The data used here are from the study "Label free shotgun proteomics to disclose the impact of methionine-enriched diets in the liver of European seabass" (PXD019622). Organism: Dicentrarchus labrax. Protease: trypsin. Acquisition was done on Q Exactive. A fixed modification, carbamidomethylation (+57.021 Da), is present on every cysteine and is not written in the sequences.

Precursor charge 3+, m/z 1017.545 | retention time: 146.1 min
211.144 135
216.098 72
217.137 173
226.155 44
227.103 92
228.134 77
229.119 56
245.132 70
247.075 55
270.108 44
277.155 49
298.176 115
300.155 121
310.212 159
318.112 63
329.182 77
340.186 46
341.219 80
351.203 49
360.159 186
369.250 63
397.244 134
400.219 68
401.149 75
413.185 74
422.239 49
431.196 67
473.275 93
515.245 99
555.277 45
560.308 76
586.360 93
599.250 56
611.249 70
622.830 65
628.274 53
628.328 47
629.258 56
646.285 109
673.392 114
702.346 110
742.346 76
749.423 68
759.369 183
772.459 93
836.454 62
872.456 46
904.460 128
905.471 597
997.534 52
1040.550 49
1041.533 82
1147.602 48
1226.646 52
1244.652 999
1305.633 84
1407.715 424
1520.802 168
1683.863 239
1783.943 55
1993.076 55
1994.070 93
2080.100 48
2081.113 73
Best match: IMDATNILVSPLVYLYPEIPKEEAFGK (0.99)
Modified residues: none | Molecular formula: C143H224N30O41S | Monoisotopic mass: 3049.6086 Da | Matched intensity: 82% | Cleavages seen: 16 of 26 | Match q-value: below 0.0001 | Precursor neutral mass: 3049.613 Da | Stretches of unproven order: I1-M2, T5-N6, P11-V13, E18-I19, P20-E23, F25-K27
Assigned peaks: y3 at 351.203; y4 at 422.239; y8 at 905.471; y10 at 1147.602; y11 at 1244.652; y11^2 at 622.830; y12 at 1407.715; y13 at 1520.802; y14 at 1683.863; y17 at 1993.076; y18 at 2080.100; y18^2 at 1040.550; b2 at 245.132; b3 at 360.159; b4 at 431.196; b6 at 646.285; b7 at 759.369; b8 at 872.456; y11-H2O at 1226.646; b4-H2O at 413.185; b6-H2O at 628.274; b6-NH3 at 629.258; b7-NH3 at 742.346; b10-NH3 at 1041.533; a2 at 217.137; internal-PL at 211.144; internal-TN at 216.098; internal-PK at 226.155; internal-PE at 227.103; internal-NI at 228.134; internal-MD at 247.075; internal-YL at 277.155; internal-SPL at 298.176; internal-PLV at 310.212; internal-MDA at 318.112; internal-TNI at 329.182; internal-PEI at 340.186; internal-NIL at 341.219; internal-LVSP at 397.244; internal-ATNI at 400.219; internal-PLVY at 473.275; internal-PKEEA at 555.277; internal-PLVYL at 586.360; internal-PKEEAF at 702.346; internal-PLVYLY at 749.423; y17 iso1 at 1994.070; y18 iso1 at 2081.113